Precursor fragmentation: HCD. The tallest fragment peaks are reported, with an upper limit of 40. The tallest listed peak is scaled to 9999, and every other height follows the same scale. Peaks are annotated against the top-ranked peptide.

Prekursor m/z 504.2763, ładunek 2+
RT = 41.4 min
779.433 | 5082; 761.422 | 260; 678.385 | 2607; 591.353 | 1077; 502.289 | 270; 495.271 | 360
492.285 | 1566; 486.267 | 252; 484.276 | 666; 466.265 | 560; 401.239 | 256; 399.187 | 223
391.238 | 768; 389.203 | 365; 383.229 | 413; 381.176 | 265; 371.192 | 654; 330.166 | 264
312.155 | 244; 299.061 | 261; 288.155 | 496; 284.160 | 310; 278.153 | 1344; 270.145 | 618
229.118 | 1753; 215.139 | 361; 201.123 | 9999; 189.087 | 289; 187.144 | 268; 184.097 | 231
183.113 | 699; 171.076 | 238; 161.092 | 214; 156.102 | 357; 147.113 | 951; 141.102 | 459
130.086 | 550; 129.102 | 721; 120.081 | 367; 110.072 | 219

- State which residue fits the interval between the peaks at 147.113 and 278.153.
  The spacing of 131.040 matches methionine (M), whose residue mass is 131.040.

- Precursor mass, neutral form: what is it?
  (m/z − 1.00728) × 2 = 1006.538 Da.

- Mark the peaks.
  y1-H2O 129.10, y1-NH3 130.09, y1 147.11, int. TS-CO 161.09, int. TS-H2O 171.08, int. LT-CO 187.14, int. TS 189.09, a2 201.12, int. LT 215.14, b2 229.12, int. TSV-H2O 270.15, y2 278.15, int. TSV 288.16, b3-H2O 312.16, b3 330.17, int. TSVT 389.20, y3 391.24, b4-H2O 399.19, int. LTSV 401.24, y4 492.29, precursor-H2O^2+ 495.27, y5 591.35, y6 678.39, y7-H2O 761.42, y7 779.43

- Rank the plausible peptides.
  DLTSVTLMK - almost certain, 99%